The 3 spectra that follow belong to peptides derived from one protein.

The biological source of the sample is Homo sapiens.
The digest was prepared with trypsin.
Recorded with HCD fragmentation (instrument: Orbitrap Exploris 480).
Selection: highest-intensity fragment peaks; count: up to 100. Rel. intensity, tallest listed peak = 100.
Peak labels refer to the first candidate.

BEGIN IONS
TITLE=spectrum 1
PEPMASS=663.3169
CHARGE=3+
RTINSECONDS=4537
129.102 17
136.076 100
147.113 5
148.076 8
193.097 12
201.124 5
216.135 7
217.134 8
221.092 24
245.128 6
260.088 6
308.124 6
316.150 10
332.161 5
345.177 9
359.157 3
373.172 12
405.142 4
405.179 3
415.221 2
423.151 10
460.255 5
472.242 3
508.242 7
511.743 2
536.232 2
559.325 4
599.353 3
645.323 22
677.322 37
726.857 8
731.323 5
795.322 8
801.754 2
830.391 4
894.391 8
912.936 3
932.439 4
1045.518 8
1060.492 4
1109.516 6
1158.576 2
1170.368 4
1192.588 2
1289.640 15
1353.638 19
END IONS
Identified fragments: 147.113 y1; 795.322 y6; 894.391 y7; 511.743 y8^2; 1109.516 y9; 1353.638 y11; 677.322 y11^2; 726.857 y12^2; 912.936 y16^2; 221.092 b2; 308.124 b3; 423.151 b4; 536.232 b5; 129.102 y1-18; 405.179 y3-17; 731.323 y6-64; 830.391 y7-64; 1045.518 y9-64; 1192.588 y10-64; 1289.640 y11-64; 645.323 y11-64^2; 405.142 b4-18; 193.097 a2; 508.242 a5; 216.135 int(SK); 217.134 int(PF-28); 245.128 int(PF); 260.088 int(GSD); 316.150 int(SDI); 332.161 int(PFS); 373.172 int(GSDI); 415.221 int(SDIV); 460.255 int(PFSK); 472.242 int(KVDE); 559.325 int(PFSKV); 136.076 immonium Y
Proposed sequence: YGSDIVPFSKVDEEQM[+15.9949]K
Estimated confidence: 0.99
Competing matches: none close

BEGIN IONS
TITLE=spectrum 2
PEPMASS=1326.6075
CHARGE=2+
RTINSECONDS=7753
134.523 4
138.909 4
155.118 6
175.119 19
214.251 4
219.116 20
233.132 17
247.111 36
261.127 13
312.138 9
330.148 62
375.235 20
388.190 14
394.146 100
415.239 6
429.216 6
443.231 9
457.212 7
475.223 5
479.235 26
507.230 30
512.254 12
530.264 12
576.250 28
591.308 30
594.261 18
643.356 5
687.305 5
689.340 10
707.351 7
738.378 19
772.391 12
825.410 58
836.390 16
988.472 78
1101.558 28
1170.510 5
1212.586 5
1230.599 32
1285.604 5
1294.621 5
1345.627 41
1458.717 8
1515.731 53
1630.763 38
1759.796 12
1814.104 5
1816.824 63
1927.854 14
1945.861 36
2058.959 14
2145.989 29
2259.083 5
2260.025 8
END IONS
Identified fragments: 175.119 y1; 375.235 y3; 591.308 y5; 738.378 y6; 825.410 y7; 988.472 y8; 1101.558 y9; 1230.599 y10; 1345.627 y11; 1458.717 y12; 1515.731 y13; 1630.763 y14; 1759.796 y15; 1816.824 y16; 1945.861 y17; 2058.959 y18; 2145.989 y19; 2259.083 y20; 247.111 b2; 394.146 b3; 507.230 b4; 594.261 b5; 707.351 b6; 836.390 b7; 1212.586 y10-18; 1927.854 y17-18; 330.148 b3-64; 443.231 b4-64; 530.264 b5-64; 576.250 b5-18; 689.340 b6-18; 772.391 b7-64; 219.116 a2; 479.235 a4; 233.132 int(M[+15.9949]I-28); 261.127 int(M[+15.9949]I)
Proposed sequence: M[+15.9949]VM[+15.9949]ISLEGEDGLDEIYSFSESLR
Estimated confidence: 0.99
Competing matches: none close

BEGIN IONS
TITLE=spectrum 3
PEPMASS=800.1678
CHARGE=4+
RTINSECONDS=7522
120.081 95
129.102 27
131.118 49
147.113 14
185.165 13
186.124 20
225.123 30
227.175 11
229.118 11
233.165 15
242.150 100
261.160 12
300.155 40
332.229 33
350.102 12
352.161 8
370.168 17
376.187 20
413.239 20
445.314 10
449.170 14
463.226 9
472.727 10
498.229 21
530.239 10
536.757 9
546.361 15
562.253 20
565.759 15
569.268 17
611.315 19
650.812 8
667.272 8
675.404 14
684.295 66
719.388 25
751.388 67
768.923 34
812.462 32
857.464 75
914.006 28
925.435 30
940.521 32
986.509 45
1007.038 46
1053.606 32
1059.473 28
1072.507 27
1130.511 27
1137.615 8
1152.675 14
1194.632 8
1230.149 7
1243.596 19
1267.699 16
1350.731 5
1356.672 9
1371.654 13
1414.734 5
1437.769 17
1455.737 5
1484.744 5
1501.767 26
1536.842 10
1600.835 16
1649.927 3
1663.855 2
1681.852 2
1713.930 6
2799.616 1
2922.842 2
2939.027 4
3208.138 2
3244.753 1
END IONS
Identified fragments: 147.113 y1; 332.229 y3; 445.314 y4; 546.361 y5; 675.404 y6; 812.462 y7; 940.521 y8; 1053.606 y9; 1152.675 y10; 1267.699 y11; 1414.734 y12; 1501.767 y13; 751.388 y13^2; 1600.835 y14; 1713.930 y15; 857.464 y15^2; 914.006 y16^2; 1007.038 y18^2; 1194.632 y21^2; 1230.149 y22^2; 242.150 b2; 611.315 b6; 925.435 b9; 1072.507 b10; 1371.654 b13; 1484.744 b14; 129.102 y1-18; 1350.731 y12-64; 1437.769 y13-64; 719.388 y13-64^2; 1536.842 y14-64; 1649.927 y15-64; 225.123 b2-17; 186.124 int(GK); 227.175 int(LI); 229.118 int(LD); 233.165 int(FL-28); 261.160 int(FL); 300.155 int(LDA); 350.102 int(SM[+15.9949]D); 376.187 int(DFL); 413.239 int(LDAL); 449.170 int(VSM[+15.9949]D); 498.229 int(PGSQQ); 569.268 int(PGSQQA); 120.081 immonium F
Proposed sequence: IQPGSQQADFLDALIVSM[+15.9949]DVIQHETIGKK
Estimated confidence: 0.99
Competing matches: none close

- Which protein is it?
  X-ray repair cross-complementing protein 5 (XRCC5, P13010).

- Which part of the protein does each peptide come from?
  IQPGSQQADFLDALIVSMDVIQHETIGKK (98-126), MVMISLEGEDGLDEIYSFSESLR (210-232), YGSDIVPFSKVDEEQMK (316-332).

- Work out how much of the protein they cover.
  9% coverage, from 69 of 732 residues.